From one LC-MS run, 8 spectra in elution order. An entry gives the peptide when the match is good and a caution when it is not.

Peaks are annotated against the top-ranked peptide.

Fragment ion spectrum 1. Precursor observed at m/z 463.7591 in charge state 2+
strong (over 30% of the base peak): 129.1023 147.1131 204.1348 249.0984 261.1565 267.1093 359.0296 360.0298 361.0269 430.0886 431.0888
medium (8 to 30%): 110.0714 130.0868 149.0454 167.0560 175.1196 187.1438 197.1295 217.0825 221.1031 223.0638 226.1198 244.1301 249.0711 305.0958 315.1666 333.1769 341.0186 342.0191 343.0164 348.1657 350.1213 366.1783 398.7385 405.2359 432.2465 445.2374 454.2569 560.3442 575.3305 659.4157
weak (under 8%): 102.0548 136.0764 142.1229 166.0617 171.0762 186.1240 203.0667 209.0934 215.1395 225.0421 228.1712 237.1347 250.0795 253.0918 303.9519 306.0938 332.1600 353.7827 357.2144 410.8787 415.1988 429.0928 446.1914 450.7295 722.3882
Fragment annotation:
y1 +K: 147.1131
y2 +G: 204.1348
y3 +E: 333.1769
y4 +V: 432.2465
y5 +K: 560.3442
y6 +V: 659.4157
y7(2+) +H: 398.7385
b2 +EH: 267.1093
b3 +V: 366.1783
b6 +KVE: 722.3882
y1-H2O: 129.1023
y1-NH3: 130.0868
y2-H2O: 186.1240
y3-H2O: 315.1666
b2-H2O: 249.0984
b3-H2O: 348.1657
b5-H2O: 575.3305
a1: 102.0548
p-H2O(2+): 454.2569
int. KVE: 357.2144
imm. H: 110.0714
Assignment: EHVKVEGK with an M+1 precursor (0.99)
PTMs: none
Monoisotopic mass: 924.5029 Da
From protein: Large ribosomal subunit protein eL22 (RpL22, Q5UAR7)
Position in protein: 65-72

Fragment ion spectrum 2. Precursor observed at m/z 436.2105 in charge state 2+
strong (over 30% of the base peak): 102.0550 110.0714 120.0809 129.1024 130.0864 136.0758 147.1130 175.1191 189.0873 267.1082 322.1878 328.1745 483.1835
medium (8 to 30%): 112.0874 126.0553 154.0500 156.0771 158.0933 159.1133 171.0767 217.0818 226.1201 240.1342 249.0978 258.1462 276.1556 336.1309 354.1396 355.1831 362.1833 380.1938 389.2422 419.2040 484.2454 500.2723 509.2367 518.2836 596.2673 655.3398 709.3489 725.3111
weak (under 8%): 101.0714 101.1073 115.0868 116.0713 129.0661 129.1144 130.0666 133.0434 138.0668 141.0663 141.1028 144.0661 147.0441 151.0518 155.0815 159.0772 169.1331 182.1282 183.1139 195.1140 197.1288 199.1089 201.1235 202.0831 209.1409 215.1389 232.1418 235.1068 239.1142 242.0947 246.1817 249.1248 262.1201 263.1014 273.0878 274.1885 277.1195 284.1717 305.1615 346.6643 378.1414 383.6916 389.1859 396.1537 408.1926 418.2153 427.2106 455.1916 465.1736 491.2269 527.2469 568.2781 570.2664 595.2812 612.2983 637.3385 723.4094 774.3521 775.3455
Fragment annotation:
y1 +K: 147.1130
y2 +E: 276.1556
y3 +L: 389.2422
y4 +E: 518.2836
y5 +H: 655.3398
y5(2+): 328.1745
b2 +SE: 217.0818
b3 +H: 354.1396
b4 +E: 483.1835
b4(2+): 242.0947
b5 +L: 596.2673
b6 +E: 725.3111
y1-H2O: 129.1024
y1-NH3: 130.0864
y2-H2O: 258.1462
y4-H2O: 500.2723
y6-H2O(2+): 383.6916
b3-H2O: 336.1309
b4-H2O: 465.1736
a2: 189.0873
a4: 455.1916
p-H2O(2+): 427.2106
int. HEL-H2O: 362.1833
int. EHE-H2O: 378.1414
int. HEL: 380.1938
int. EHE: 396.1537
int. EHEL: 509.2367
imm. K: 101.1073
imm. E: 102.0550
imm. H: 110.0714
Assignment: SEHELEK (0.98)
PTMs: none
Monoisotopic mass: 870.4083 Da
Error: -2.1 ppm
From protein: glutamate dehydrogenase [NAD(P)(+)] (692939, Q2F5R4)
Position in protein: 190-196

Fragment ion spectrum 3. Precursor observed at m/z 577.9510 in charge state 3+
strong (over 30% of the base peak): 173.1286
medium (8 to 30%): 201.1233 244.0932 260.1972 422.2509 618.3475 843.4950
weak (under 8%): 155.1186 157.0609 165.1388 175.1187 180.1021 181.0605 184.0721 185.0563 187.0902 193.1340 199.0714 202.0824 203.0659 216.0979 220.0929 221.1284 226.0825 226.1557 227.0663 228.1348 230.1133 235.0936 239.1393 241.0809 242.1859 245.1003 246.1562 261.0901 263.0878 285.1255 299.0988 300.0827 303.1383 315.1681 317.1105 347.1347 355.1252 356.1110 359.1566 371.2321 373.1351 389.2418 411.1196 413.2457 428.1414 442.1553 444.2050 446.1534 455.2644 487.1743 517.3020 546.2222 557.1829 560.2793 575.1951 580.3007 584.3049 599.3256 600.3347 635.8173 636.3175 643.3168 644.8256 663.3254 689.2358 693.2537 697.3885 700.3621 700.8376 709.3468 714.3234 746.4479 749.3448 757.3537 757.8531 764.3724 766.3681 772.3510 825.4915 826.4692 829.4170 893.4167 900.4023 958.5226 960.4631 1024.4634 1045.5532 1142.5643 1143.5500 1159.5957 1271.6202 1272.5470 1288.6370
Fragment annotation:
y2 +LK: 260.1972
y3 +E: 389.2418
y4 +Q: 517.3020
y5 +T: 618.3475
y6 +K: 746.4479
y7 +P: 843.4950
y7(2+): 422.2509
y8 +D: 958.5226
y9 +S: 1045.5532
y10 +N: 1159.5957
y10(2+): 580.3007
y11 +E: 1288.6370
y11(2+): 644.8256
y12(2+) +E: 709.3468
y13(2+) +N: 766.3681
b2 +SL: 201.1233
b3 +N: 315.1681
b4 +E: 444.2050
y2-H2O: 242.1859
y3-H2O: 371.2321
y5-H2O: 600.3347
y7-H2O: 825.4915
y7-NH3: 826.4692
y7-H2O(2+): 413.2457
y10-NH3: 1142.5643
y11-NH3: 1271.6202
y11-H2O(2+): 635.8173
y11-NH3(2+): 636.3175
y12-NH3(2+): 700.8376
y13-H2O(2+): 757.3537
y13-NH3(2+): 757.8531
a2: 173.1286
int. NS-H2O: 184.0721
int. SD-H2O: 185.0563
int. NS: 202.0824
int. SD: 203.0659
int. NE-CO: 216.0979
int. NE-H2O: 226.0825
int. PK: 226.1557
int. LN: 228.1348
int. TQ: 230.1133
int. NE: 244.0932
int. NSD-H2O: 299.0988
int. NSD: 317.1105
int. NEE-H2O: 355.1252
int. TQE: 359.1566
int. NEE: 373.1351
int. ENSD: 446.1534
int. PKTQ: 455.2644
int. PKTQE: 584.3049
int. PKTQEL: 697.3885
Assignment: SLNEENSDPKTQELK (0.99)
PTMs: none
Monoisotopic mass: 1730.8323 Da
Error: -0.6 ppm

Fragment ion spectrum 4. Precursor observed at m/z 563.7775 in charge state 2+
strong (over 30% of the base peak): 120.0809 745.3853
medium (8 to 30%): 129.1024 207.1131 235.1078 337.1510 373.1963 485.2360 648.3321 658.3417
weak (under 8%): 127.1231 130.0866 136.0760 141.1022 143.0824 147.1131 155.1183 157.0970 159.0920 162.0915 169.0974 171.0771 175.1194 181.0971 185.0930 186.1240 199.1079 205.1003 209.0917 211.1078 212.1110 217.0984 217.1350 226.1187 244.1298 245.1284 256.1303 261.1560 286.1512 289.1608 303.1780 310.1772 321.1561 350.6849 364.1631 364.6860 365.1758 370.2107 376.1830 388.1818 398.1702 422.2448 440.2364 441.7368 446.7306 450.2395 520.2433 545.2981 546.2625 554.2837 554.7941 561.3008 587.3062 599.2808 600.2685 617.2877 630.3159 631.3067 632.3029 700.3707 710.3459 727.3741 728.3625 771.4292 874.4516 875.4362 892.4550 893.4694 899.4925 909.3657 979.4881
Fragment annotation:
y1 +K: 147.1131
y2 +N: 261.1560
y3 +D: 376.1830
y4 +K[+57.0215]: 561.3008
y5 +S: 648.3321
y6 +P: 745.3853
y6(2+): 373.1963
y7 +F: 892.4550
y7(2+): 446.7306
y8 +S: 979.4881
b2 +FS: 235.1078
y1-H2O: 129.1024
y1-NH3: 130.0866
y2-NH3: 244.1298
y5-H2O: 630.3159
y5-NH3: 631.3067
y6-H2O: 727.3741
y6-NH3: 728.3625
y6-NH3(2+): 364.6860
y7-H2O: 874.4516
b2-H2O: 217.0984
b3-H2O: 364.1631
a2: 207.1131
int. PS-CO: 157.0970
int. PS: 185.0930
int. FP-CO: 217.1350
int. FP: 245.1284
int. PSK[+57.0215]: 370.2107
int. SK[+57.0215]D: 388.1818
int. PSK[+57.0215]D: 485.2360
int. PSK[+57.0215]DN: 599.2808
imm. F: 120.0809
Assignment: FSFPSK[+57.0215]DNK (0.75); alternatively other (0.25)

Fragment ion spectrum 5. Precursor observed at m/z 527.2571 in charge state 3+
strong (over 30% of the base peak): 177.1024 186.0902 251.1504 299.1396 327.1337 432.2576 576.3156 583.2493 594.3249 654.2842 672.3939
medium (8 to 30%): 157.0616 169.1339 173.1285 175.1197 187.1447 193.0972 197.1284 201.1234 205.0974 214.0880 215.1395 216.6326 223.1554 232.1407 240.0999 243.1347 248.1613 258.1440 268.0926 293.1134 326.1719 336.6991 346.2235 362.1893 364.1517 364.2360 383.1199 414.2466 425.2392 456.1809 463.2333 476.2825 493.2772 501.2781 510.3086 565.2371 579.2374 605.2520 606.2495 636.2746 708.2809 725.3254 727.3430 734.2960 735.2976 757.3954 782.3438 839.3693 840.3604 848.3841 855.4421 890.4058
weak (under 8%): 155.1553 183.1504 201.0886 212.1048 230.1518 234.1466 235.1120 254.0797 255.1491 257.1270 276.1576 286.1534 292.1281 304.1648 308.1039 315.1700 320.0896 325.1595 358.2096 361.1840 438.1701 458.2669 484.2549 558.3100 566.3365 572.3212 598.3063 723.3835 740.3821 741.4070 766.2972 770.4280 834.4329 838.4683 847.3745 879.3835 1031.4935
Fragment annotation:
y2 +EK: 276.1576
y3 +R: 432.2576
y3(2+): 216.6326
y4 +C[+47.9847]: 583.2493
y4(2+): 292.1281
y5 +A: 654.2842
y6 +A: 725.3254
y7 +G: 782.3438
y8 +G: 839.3693
b2 +HL: 251.1504
b3 +I: 364.2360
b4 +E: 493.2772
b5 +T: 594.3249
b6 +F: 741.4070
b8 +GG: 855.4421
y2-H2O: 258.1440
y3-H2O: 414.2466
y4-H2O: 565.2371
y5-H2O: 636.2746
b3-H2O: 346.2235
b5-H2O: 576.3156
b6-H2O: 723.3835
b6-H2O(2+): 362.1893
a2: 223.1554
int. GGAA: 257.1270
Assignment: HLIETFGGAAC[+47.9847]REK (0.90)
PTMs: trioxidation on C11
Monoisotopic mass: 1578.7460 Da
Error: +2.2 ppm
From protein: Egg-specific protein (693022, Q17219)
Position in protein: 395-408

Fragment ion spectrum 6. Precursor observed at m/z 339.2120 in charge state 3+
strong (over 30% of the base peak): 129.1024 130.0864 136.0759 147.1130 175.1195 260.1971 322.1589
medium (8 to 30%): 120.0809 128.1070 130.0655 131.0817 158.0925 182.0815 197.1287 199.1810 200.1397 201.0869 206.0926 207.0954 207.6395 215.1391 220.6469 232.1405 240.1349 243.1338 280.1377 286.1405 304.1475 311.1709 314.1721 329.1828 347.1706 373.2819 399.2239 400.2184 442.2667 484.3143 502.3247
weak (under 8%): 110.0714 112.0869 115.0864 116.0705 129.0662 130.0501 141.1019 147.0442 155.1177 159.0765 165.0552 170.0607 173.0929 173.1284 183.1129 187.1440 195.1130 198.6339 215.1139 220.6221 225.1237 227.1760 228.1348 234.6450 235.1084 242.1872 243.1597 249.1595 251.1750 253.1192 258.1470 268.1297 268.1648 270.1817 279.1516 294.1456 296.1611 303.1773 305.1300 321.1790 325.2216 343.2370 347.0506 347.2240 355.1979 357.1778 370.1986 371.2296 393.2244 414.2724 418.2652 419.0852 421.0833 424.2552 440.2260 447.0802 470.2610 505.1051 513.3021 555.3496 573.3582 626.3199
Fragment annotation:
y1 +K: 147.1130
y2 +I: 260.1971
y3 +L: 373.2819
y3(2+): 187.1440
y4 +E: 502.3247
y5 +A: 573.3582
b2 +AK: 200.1397
b3 +E: 329.1828
b4 +L: 442.2667
b5 +A: 513.3021
y1-H2O: 129.1024
y1-NH3: 130.0864
y2-H2O: 242.1872
y4-H2O: 484.3143
y5-H2O: 555.3496
b2-NH3: 183.1129
b3-H2O: 311.1709
b4-H2O: 424.2552
a4: 414.2724
int. ELA-H2O: 296.1611
int. ELA: 314.1721
int. KEL: 371.2296
Assignment: AKELAELIK with an M+1 precursor (0.99)
PTMs: none
Monoisotopic mass: 1013.6121 Da
From protein: PCI domain-containing protein (101735320, A0A8R2G7Z2)
Position in protein: 62-70

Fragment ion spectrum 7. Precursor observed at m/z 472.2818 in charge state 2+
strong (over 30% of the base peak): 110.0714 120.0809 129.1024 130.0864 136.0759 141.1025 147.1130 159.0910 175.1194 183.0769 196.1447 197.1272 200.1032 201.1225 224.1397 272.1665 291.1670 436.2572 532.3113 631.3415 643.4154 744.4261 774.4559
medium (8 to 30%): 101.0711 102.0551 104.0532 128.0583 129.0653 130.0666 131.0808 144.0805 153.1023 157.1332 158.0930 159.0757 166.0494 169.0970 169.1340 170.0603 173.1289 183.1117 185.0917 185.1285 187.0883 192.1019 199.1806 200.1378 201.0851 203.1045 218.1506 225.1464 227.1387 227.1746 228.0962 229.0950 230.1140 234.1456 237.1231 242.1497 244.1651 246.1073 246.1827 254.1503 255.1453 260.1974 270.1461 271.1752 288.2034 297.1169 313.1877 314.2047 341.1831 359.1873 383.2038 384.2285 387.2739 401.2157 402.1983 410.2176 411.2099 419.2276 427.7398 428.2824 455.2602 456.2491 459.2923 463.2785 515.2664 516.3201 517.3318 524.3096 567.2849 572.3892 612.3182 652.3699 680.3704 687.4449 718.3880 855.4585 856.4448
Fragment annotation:
y1 +K: 147.1130
y2 +I: 260.1974
y4 +QA: 459.2923
y6 +AI: 643.4154
y7 +M: 774.4559
y8(2+) +P: 436.2572
b2 +AP: 169.0970
b6: 612.3182
y1-H2O: 129.1024
y1-NH3: 130.0864
y3-NH3: 314.2047
y8-NH3(2+): 427.7398
a2: 141.1025
imm. Q: 101.0711
imm. M: 104.0532
Assignment: APMAIQAIK with an M+1 precursor (0.90)
PTMs: none
Monoisotopic mass: 941.5368 Da
From protein: Cuticle protein (101737341, A0A8R2APN8)
Position in protein: 42-50

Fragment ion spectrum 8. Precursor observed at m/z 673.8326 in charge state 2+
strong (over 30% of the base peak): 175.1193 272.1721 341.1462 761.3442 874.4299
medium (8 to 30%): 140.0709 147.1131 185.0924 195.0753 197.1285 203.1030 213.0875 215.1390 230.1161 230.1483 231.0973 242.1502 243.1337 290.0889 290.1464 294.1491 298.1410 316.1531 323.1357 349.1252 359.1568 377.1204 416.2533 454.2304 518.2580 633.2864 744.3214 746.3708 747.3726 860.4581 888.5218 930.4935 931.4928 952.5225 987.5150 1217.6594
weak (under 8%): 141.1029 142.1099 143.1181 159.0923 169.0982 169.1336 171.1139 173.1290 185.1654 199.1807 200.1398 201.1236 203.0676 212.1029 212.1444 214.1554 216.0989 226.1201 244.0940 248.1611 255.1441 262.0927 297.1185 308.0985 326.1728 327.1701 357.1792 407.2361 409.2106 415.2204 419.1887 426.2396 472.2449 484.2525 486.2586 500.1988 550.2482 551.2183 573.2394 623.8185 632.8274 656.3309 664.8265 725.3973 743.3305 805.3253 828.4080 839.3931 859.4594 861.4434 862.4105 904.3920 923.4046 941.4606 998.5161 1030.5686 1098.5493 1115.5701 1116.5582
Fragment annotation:
y1 +R: 175.1193
y2 +D: 290.1464
y3 +E: 419.1887
y4 +V: 518.2580
y5 +D: 633.2864
y6 +Q: 761.3442
y7 +L: 874.4299
y8 +L: 987.5150
y9 +Q: 1115.5701
b2 +ET: 231.0973
b3 +Q: 359.1568
b4 +L: 472.2449
b7 +LQD: 828.4080
y6-H2O: 743.3305
y6-NH3: 744.3214
y9-NH3: 1098.5493
b2-H2O: 213.0875
b3-H2O: 341.1462
b4-H2O: 454.2304
a2: 203.1030
p-NH3(2+): 664.8265
int. LQD: 357.1792
Assignment: ETQLLQDVEDR with an M+1 precursor (0.99)
PTMs: none
Monoisotopic mass: 1344.6521 Da
From protein: Succinate dehydrogenase [ubiquinone] iron-sulfur subunit, mitochondrial (101746165, A0A8R1WPG9)
Position in protein: 156-166

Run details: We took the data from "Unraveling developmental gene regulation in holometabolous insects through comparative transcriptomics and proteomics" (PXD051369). Source organism: Bombyx mori. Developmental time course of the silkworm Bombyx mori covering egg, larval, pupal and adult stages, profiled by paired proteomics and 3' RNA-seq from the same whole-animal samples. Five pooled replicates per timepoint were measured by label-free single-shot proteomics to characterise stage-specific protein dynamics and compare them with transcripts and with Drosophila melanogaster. Experimental condition: material: whole animal; time: egg, freshly laid (white); stage: egg. Enzymatic digestion was performed using trypsin. Spectra were acquired by HCD fragmentation; the instrument was Orbitrap Exploris 480.